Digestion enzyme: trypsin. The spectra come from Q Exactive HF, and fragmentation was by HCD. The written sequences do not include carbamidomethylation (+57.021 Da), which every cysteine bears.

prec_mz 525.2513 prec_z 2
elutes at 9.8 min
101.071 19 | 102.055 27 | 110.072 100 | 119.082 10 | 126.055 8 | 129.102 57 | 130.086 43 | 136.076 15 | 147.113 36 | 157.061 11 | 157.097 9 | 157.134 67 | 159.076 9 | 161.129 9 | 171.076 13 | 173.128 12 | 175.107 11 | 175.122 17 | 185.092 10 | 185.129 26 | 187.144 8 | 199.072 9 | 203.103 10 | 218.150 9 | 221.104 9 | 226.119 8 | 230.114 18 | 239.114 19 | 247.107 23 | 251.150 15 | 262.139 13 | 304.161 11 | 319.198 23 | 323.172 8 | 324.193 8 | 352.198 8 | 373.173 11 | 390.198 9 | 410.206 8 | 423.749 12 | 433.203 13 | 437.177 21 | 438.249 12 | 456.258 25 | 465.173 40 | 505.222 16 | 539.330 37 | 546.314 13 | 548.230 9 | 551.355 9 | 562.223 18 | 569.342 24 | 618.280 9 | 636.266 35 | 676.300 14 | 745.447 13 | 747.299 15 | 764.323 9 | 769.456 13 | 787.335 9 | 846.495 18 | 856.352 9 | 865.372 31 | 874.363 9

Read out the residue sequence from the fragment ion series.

The precursor m/z of 525.2513 at charge 2+ translates to a neutral mass of 1048.488 Da.

y ladder from the C-terminus, baseline water + proton = 19.018:
y1 147.113: +128.095 = K
y2 262.139: +115.026 = D
y3 390.198: +128.059 = Q
y4 505.222: +115.024 = D
y5 636.266: +131.044 = M
y6 764.323: +128.057 = Q
y7 865.372: +101.049 = T
Delta (MH+ - last y): 184.12 = a gap that fits A + L/I (order open)

What the steps support is <gap 184.12>TQMDQDK; they leave the rest open.

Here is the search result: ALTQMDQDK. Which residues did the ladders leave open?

AL weighs 184.121, for the gap of 184.12.
Peptide mass: 1048.486 Da (calculated).

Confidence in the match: 0.99
Labelled peaks: 101.071 = imm. Q, 129.102 = y_1-H2O, 130.086 = y_1-NH3, 147.113 = y_1, 157.134 = a_2, 185.129 = b_2, 262.139 = y_2, 373.173 = y_3-NH3, 390.198 = y_3, 505.222 = y_4, 636.266 = y_5, 747.299 = y_6-NH3, 764.323 = y_6, 865.372 = y_7